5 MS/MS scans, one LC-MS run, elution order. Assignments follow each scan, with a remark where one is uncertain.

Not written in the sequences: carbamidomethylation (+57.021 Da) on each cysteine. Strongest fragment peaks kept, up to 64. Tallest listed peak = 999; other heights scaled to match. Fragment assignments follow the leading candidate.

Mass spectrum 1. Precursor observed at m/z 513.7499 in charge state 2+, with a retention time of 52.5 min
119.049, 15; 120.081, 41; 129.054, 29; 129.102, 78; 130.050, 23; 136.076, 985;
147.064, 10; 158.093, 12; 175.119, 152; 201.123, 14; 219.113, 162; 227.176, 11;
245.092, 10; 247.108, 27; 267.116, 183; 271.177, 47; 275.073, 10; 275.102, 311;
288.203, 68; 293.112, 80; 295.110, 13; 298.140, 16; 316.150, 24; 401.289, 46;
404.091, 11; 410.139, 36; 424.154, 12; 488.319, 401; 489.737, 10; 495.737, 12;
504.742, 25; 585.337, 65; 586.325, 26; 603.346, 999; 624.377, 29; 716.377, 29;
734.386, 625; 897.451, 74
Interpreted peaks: 175.119 is y1; 288.203 is y2; 401.289 is y3; 488.319 is y4; 603.346 is y5; 734.386 is y6; 897.451 is y7; 130.050 is b1; 293.112 is b2; 424.154 is b3; 158.093 is y1-NH3; 271.177 is y2-NH3; 585.337 is y5-H2O; 586.325 is y5-NH3; 716.377 is y6-H2O; 275.102 is b2-H2O; 504.742 is precursor-H2O++; 201.123 is internal SL; 227.176 is internal LL; 267.116 is internal YM-CO; 295.110 is internal YM; 298.140 is internal DSL-H2O; 316.150 is internal DSL; 410.139 is internal YMD; 136.076 is Imm-Y
Putative peptide: [+42.0106]-SYMDSLLR
Confidence in the match: very high
Backbone bonds with an ion: 7 of 7
Measured neutral mass: 1025.485 Da

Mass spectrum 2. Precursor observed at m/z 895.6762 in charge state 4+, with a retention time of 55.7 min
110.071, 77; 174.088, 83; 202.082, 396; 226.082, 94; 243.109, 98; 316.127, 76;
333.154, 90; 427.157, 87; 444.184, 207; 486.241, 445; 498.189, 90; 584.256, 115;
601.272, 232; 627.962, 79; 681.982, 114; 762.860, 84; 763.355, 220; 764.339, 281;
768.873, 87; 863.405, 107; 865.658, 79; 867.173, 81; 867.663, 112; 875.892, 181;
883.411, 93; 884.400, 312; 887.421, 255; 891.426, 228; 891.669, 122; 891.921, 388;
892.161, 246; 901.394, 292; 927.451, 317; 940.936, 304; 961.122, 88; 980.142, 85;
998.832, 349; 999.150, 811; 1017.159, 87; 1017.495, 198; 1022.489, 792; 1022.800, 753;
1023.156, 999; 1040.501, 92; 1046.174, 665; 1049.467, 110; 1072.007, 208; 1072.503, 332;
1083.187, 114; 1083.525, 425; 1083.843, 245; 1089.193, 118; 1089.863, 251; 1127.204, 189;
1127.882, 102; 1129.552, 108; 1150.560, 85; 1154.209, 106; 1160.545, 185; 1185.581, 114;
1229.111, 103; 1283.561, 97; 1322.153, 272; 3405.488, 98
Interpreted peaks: 486.241 is y4; 601.272 is y5; 764.339 is y6; 901.394 is y7; 762.860 is y12++; 884.400 is y14++; 940.936 is y15++; 1022.489 is y16++; 681.982 is y16+++; 1072.007 is y17++; 998.832 is y25+++; 1046.174 is y27+++; 867.173 is y30++++; 202.082 is b2; 316.127 is b3; 444.184 is b4; 768.873 is b15++; 875.892 is y14-NH3++; 427.157 is b4-NH3; 498.189 is b5-NH3; 1083.525 is b20-H2O++; 174.088 is a2; 891.426 is precursor-NH3++++; 243.109 is internal NQ; 110.071 is Imm-H; 891.669 is precursor-NH3++++ isotope; 891.921 is precursor-NH3++++ 2nd isotope; 1072.503 is y17++ isotope
Putative peptide: NSNQAAGGTHWSLLVYLQDKNSFFHYDSHSR
Confidence in the match: high
Backbone bonds with an ion: 14 of 30
Measured neutral mass: 3578.676 Da

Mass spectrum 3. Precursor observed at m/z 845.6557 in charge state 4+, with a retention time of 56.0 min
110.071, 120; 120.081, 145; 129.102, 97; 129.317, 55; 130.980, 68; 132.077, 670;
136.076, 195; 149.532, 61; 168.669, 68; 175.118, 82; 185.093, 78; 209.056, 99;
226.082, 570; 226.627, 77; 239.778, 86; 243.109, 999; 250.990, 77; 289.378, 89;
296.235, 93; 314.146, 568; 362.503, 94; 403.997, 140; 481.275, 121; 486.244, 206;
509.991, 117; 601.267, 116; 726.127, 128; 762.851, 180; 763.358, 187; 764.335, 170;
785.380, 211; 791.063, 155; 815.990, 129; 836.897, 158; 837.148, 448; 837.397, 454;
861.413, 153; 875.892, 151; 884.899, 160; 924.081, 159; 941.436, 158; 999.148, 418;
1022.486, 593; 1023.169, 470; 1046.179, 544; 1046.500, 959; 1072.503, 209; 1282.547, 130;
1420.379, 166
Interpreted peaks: 175.118 is y1; 486.244 is y4; 601.267 is y5; 764.335 is y6; 1282.547 is y10; 762.851 is y12++; 1022.486 is y16++; 1046.179 is y27+++; 243.109 is b2; 314.146 is b3; 875.892 is y14-NH3++; 226.082 is b2-NH3; 110.071 is Imm-H; 120.081 is Imm-F; 136.076 is Imm-Y; 763.358 is y12++ isotope
Putative peptide: NQAAGGTHWSLLVYLQDKNSFFHYDSHSR with an M+1 precursor
Confidence in the match: moderate
Other contenders: NQAAGGTHWSLLVYLQ[+0.9840]DKNSFFHYDSHSR - very low; NQAAGGTHWSLLVYLQDKN[+0.9840]SFFHYDSHSR - very low
Measured neutral mass: 3378.594 Da (M+1 peak)

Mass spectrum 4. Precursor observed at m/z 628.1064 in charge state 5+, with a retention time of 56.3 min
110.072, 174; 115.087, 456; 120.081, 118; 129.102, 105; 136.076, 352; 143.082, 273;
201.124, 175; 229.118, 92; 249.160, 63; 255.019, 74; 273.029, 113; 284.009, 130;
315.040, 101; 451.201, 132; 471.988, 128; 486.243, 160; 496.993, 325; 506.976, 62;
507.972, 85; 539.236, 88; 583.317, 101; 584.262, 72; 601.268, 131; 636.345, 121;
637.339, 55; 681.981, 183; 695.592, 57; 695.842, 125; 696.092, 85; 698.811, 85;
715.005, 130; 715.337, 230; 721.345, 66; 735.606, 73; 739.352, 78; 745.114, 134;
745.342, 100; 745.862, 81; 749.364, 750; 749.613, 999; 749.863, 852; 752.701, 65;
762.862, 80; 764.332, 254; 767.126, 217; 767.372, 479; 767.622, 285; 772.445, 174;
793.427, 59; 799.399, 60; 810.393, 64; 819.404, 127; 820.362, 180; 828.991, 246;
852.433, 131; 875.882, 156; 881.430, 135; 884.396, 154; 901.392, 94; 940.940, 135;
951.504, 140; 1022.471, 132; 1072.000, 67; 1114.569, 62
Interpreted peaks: 486.243 is y4; 601.268 is y5; 764.332 is y6; 901.392 is y7; 451.201 is y7++; 698.811 is y11++; 762.862 is y12++; 820.362 is y13++; 884.396 is y14++; 940.940 is y15++; 1022.471 is y16++; 681.981 is y16+++; 1072.000 is y17++; 715.005 is y17+++; 752.701 is y18+++; 819.404 is y20+++; 143.082 is b2; 881.430 is b9; 875.882 is y14-NH3++; 115.087 is a2; 110.072 is Imm-H; 120.081 is Imm-F; 136.076 is Imm-Y; 715.337 is y17+++ isotope
Putative peptide: AAGGTHWSLLVYLQDKNSFFHYDSHSR
Confidence in the match: very high
Backbone bonds with an ion: 14 of 26
Measured neutral mass: 3135.496 Da

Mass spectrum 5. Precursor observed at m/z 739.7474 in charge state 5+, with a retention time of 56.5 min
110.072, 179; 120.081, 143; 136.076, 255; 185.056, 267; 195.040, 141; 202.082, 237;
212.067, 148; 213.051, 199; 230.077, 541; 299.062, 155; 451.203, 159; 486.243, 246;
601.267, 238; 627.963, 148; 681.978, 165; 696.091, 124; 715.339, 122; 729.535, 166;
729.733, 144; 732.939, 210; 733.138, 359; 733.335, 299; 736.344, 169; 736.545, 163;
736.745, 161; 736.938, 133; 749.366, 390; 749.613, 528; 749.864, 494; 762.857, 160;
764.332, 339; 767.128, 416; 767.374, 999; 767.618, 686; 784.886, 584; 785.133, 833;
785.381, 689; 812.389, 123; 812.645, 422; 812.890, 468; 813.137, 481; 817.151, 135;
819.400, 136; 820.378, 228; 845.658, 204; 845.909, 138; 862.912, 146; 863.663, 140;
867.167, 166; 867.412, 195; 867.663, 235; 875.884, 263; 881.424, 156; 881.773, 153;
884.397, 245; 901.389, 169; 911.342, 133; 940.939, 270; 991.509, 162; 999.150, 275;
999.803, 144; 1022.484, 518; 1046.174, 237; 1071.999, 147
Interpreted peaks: 486.243 is y4; 601.267 is y5; 764.332 is y6; 901.389 is y7; 451.203 is y7++; 762.857 is y12++; 820.378 is y13++; 884.397 is y14++; 940.939 is y15++; 1022.484 is y16++; 681.978 is y16+++; 1071.999 is y17++; 819.400 is y20+++; 881.424 is y21+++; 1046.174 is y27+++; 230.077 is b2; 875.884 is y14-NH3++; 212.067 is b2-H2O; 213.051 is b2-NH3; 202.082 is a2; 736.344 is precursor-NH3^5; 110.072 is Imm-H; 120.081 is Imm-F; 136.076 is Imm-Y; 736.545 is precursor-NH3^5 isotope; 736.745 is precursor-NH3^5 2nd isotope
Putative peptide: DNSNQAAGGTHWSLLVYLQDKNSFFHYDSHSR
Confidence in the match: high
Backbone bonds with an ion: 14 of 31
Measured neutral mass: 3693.701 Da

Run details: Source species: Homo sapiens. Fragmentation was done with HCD.